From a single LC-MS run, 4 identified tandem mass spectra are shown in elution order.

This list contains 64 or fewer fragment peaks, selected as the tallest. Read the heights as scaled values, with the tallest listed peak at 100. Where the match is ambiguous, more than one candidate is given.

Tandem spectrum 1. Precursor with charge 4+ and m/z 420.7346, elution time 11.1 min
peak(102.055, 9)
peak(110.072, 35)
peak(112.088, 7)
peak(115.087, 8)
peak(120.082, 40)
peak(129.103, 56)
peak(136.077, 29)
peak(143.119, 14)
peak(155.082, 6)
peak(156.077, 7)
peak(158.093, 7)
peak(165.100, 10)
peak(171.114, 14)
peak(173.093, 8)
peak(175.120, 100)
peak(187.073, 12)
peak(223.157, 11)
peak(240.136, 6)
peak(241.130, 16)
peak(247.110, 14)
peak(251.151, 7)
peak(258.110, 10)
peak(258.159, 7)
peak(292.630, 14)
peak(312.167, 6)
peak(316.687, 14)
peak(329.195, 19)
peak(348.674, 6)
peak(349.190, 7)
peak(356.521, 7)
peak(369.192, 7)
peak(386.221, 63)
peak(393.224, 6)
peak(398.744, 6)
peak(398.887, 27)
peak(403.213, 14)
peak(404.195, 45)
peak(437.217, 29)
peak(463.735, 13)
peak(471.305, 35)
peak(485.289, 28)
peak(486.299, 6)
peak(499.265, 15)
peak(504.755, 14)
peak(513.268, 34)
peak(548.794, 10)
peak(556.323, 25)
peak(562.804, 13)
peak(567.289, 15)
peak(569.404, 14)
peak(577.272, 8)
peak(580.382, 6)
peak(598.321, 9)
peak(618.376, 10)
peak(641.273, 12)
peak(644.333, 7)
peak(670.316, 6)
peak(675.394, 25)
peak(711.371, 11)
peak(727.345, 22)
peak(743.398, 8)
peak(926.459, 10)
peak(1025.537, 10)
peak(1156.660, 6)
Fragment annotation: 175.120 y1 +R, 329.195 y3 +PG, 165.100 y3++, 386.221 y4 +G, 485.289 y5 +V, 556.323 y6 +A, 926.459 b8, 463.735 b8++, 1025.537 b9 +V, 513.268 b9++, 562.804 b10++ +V, 598.321 b11++ +A, 158.093 y1-NH3, 312.167 y3-NH3, 369.192 y4-NH3, 240.136 b2-H2O, 504.755 b9-NH3++, 102.055 immonium E, 112.088 immonium R-NH3
Top candidate: KEKPQEGEVVAVGPGR (0.90)
Modifications: none | Calculated monoisotopic mass: 1678.9002 Da | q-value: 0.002 | Cleavage: one end was not made by the enzyme

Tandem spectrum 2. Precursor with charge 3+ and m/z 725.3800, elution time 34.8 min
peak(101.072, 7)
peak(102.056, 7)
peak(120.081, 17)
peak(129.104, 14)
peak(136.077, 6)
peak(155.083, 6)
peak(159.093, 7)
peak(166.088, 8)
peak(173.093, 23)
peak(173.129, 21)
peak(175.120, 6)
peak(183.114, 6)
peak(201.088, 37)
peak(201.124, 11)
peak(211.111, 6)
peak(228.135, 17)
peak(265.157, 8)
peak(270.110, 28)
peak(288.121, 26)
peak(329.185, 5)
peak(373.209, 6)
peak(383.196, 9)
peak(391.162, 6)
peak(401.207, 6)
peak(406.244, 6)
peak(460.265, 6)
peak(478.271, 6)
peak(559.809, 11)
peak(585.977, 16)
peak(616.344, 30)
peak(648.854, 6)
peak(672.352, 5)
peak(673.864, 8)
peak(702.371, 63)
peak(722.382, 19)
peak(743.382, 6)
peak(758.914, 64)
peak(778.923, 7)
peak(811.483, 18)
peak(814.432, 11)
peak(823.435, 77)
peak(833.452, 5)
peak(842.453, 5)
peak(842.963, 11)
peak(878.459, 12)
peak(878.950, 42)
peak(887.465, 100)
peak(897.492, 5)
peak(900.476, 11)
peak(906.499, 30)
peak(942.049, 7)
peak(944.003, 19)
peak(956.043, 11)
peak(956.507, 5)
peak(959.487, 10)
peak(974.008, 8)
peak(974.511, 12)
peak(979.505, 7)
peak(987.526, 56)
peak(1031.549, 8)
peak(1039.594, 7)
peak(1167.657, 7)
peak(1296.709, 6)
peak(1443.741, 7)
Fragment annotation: 175.120 y1 +R, 460.265 y3 +RE, 672.352 y5 +PD, 743.382 y6 +A, 842.453 y7 +V, 478.271 y8++ +I, 559.809 y9++ +Y, 616.344 y10++ +L, 673.864 y11++ +D, 702.371 y12++ +G, 758.914 y13++ +L, 823.435 y14++ +E, 887.465 y15++ +Q, 944.003 y16++ +L, 987.526 y17++ +S, 201.088 b2 +AE, 288.121 b3 +S, 401.207 b4 +L, 814.432 y14-H2O++, 878.459 y15-H2O++, 878.950 y15-NH3++, 270.110 b3-H2O, 383.196 b4-H2O, 173.093 a2, 373.209 a4, 173.129 SL-CO internal, 183.114 SL-H2O internal, 201.124 SL internal, 329.185 SLQ internal, 101.072 immonium Q, 102.056 immonium E, 136.077 immonium Y
Top candidate: AESLQELGDLYIVAPDRER (0.99)
Modifications: none | Calculated monoisotopic mass: 2173.1015 Da | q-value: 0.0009 | Cleavage: one end was not made by the enzyme

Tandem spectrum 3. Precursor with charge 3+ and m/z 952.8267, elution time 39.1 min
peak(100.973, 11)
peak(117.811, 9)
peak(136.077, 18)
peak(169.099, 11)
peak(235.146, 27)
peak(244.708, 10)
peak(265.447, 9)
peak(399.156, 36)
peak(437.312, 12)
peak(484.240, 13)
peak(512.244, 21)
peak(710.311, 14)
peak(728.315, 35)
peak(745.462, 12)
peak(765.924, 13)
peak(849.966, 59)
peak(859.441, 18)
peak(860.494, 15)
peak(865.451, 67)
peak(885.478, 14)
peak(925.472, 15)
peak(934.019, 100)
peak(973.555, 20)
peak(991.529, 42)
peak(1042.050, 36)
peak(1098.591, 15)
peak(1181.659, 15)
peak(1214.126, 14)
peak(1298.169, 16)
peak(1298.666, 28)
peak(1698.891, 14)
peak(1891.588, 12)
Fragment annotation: 745.462 y7, 860.494 y8 +D, 973.555 y9 +L, 1181.659 y11 +AH, 765.924 y14++ +TTF, 1698.891 y16 +PA, 849.966 y16++, 885.478 y17++ +A, 934.019 y18++ +P, 991.529 y19++ +D, 1042.050 y20++ +T, 1098.591 y21++ +L, 865.451 y25+++, 1298.169 b25++, 235.146 a2, 169.099 PA internal, 399.156 PADD internal, 136.077 immonium Y, 1298.666 b25++ 13C
Top candidate: YVPADDLTDPAPATTFAHLDATVVLSR (0.90)
Modifications: none | Calculated monoisotopic mass: 2855.4341 Da | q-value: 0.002 | Cleavage: one end was not made by the enzyme

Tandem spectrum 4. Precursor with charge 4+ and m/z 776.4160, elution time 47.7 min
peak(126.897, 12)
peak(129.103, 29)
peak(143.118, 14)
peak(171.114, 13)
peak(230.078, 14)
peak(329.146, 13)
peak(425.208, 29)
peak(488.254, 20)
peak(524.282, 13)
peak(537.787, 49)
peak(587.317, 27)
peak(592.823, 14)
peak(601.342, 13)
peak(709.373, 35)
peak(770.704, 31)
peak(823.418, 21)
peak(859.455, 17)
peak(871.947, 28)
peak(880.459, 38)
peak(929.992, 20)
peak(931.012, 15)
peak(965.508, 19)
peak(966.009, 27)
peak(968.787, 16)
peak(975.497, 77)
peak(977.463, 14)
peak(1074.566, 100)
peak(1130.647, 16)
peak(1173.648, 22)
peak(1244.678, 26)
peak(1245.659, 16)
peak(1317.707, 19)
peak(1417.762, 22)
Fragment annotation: 425.208 y3 +KYD, 1130.647 y10, 601.342 y11++ +A, 1417.762 y13 +TD, 709.373 y13++, 823.418 y15++ +DL, 880.459 y16++ +N, 929.992 y17++ +V, 965.508 y18++ +A, 975.497 b9, 488.254 b9++, 1074.566 b10 +V, 537.787 b10++, 1173.648 b11 +V, 587.317 b11++, 1244.678 b12 +A, 592.823 y11-NH3++, 871.947 y16-NH3++, 143.118 VA-CO internal, 171.114 VA internal, 230.078 ND internal, 329.146 VND internal, 966.009 y18++ 13C
Top candidate: AALNHPELEVVAVNDLTDAGTLAHLLKYD (0.90)
Modifications: none | Calculated monoisotopic mass: 3101.6033 Da | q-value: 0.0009 | Cleavage: one end was not made by the enzyme

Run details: The sample derives from Desulfofundulus sp. TPOSR. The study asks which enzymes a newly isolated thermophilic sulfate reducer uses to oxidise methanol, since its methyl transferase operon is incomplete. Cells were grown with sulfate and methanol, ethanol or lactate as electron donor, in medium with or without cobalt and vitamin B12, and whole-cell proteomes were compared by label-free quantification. Recorded for this sample: strain: TPOSR (DSM 110707); genome: GCF_011393055.1; material: cells; treatment: methanol (20 mM) as electron donor; time: mid-exponential phase. enzyme=trypsin. Spectra were recorded on Orbitrap Exploris 480 using HCD fragmentation.